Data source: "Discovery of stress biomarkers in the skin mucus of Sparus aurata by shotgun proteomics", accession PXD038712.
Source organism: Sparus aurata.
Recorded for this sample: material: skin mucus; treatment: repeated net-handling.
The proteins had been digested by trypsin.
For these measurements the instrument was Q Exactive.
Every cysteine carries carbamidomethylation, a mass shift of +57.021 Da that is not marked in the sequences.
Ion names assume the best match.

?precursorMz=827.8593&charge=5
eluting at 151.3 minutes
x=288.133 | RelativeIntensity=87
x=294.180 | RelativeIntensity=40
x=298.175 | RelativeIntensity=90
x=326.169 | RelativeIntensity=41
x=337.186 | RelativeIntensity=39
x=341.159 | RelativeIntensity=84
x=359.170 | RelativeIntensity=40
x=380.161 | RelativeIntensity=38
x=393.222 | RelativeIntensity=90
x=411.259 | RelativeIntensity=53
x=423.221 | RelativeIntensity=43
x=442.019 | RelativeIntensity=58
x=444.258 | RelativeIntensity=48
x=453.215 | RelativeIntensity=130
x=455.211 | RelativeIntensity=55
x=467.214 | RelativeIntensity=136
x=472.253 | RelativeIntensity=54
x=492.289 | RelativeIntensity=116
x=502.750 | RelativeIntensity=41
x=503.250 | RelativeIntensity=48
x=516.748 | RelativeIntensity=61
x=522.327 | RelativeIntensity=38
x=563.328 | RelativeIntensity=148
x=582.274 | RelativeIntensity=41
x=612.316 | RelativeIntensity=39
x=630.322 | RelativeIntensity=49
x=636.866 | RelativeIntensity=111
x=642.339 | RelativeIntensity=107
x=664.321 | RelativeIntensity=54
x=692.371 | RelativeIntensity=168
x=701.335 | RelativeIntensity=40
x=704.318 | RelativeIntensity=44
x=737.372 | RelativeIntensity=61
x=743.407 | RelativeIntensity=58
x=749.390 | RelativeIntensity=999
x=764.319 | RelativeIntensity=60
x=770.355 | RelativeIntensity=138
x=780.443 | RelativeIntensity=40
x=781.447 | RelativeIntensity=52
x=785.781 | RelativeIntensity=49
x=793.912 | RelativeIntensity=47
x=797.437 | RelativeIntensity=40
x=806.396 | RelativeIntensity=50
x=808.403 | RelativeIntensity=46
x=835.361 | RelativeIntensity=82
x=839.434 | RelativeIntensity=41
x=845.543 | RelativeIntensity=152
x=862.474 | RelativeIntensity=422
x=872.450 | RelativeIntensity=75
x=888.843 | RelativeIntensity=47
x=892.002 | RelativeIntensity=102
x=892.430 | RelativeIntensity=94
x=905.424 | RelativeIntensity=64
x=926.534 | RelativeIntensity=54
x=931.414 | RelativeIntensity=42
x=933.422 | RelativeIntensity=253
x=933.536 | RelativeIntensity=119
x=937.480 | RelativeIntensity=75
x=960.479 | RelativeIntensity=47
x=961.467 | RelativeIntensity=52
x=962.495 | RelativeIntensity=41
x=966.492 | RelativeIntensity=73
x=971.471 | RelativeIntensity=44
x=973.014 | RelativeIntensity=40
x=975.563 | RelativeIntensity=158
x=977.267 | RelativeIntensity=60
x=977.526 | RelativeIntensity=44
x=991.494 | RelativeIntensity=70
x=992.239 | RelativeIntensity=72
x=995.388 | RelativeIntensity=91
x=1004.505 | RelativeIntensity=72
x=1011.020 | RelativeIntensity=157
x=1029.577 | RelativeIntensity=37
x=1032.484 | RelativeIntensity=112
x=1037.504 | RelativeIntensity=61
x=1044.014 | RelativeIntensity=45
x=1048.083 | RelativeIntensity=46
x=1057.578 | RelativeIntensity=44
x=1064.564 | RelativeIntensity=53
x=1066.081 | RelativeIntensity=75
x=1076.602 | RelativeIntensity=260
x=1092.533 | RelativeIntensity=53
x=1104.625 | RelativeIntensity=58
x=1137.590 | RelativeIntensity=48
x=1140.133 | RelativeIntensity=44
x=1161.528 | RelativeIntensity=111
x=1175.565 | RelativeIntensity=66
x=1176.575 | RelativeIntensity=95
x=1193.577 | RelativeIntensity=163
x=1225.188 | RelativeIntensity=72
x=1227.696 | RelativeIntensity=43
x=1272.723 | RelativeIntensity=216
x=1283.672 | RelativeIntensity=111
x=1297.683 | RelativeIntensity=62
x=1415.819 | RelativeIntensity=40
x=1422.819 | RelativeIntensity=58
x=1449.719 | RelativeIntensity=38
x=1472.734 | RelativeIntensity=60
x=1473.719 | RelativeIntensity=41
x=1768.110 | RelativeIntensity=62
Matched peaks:
933.422 b8
845.543 y7
770.355 b7
467.214 b8²⁺
1032.484 b9
1161.528 b10
872.450 b16²⁺
1225.188 y22²⁺
992.239 y27³⁺
905.424 a8
516.748 b9²⁺
1472.734 b13
1422.819 y12
1104.625 y19²⁺
1064.564 b29³⁺
1140.133 y20²⁺
582.274 b5-NH3
780.443 y13²⁺
522.327 y4
Best candidate: VMDRPGNYVEPTIITGLAHDALIVHTETFVPILYVLK (0.90)
Elemental formula: C192H304N46O53S | Mass error: +9.0 ppm | Explained intensity: 19% | Cleavages seen: 14 of 36 | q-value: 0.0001 | Protein's organism: Sparus aurata | Neutral mass: 4134.260 Da